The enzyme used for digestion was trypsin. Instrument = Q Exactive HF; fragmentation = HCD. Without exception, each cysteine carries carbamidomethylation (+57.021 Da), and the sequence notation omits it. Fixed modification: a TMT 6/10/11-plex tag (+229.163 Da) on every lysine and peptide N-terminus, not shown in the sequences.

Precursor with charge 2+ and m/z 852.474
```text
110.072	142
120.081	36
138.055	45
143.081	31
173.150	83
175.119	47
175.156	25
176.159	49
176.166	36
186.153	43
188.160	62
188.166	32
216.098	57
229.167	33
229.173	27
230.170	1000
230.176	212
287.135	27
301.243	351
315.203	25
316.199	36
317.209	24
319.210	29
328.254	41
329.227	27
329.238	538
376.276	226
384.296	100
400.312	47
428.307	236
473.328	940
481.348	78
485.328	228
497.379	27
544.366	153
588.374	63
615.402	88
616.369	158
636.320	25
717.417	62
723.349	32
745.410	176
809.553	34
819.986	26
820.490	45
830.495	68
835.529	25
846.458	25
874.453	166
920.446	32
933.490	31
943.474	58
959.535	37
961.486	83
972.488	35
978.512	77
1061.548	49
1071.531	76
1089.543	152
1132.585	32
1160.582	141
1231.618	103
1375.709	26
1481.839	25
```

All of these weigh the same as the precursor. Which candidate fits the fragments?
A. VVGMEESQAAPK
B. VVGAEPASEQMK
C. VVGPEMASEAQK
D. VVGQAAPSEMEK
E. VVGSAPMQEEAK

The answer is VVGMEESQAAPK, option A. The b and y ion matches total 17 for A, 5 for B, 5 for C, 5 for D and 7 for E.

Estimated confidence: 99%
Identified fragments: int AA = 143.081 | int SQ = 216.098 | whole tag = 230.170 | int SQA = 287.135 | a1+ = 301.243 | b1+ = 329.238 | y1+ = 376.276 | a2+ = 400.312 | b2+ = 428.307 | y2+ = 473.328 | b3+ = 485.328 | y3+ = 544.366 | a4+ = 588.374 | y4+ = 615.402 | b4+ = 616.369 | a5+ = 717.417 | b5+ = 745.410 | y6+ = 830.495 | a6+ = 846.458 | b6+ = 874.453 | a7+ = 933.490 | b7-H2O+ = 943.474 | y7+ = 959.535 | b7+ = 961.486 | a8+ = 1061.548 | b8-H2O+ = 1071.531 | b8+ = 1089.543 | a9+ = 1132.585 | b9+ = 1160.582 | b10+ = 1231.618 | y11+ = 1375.709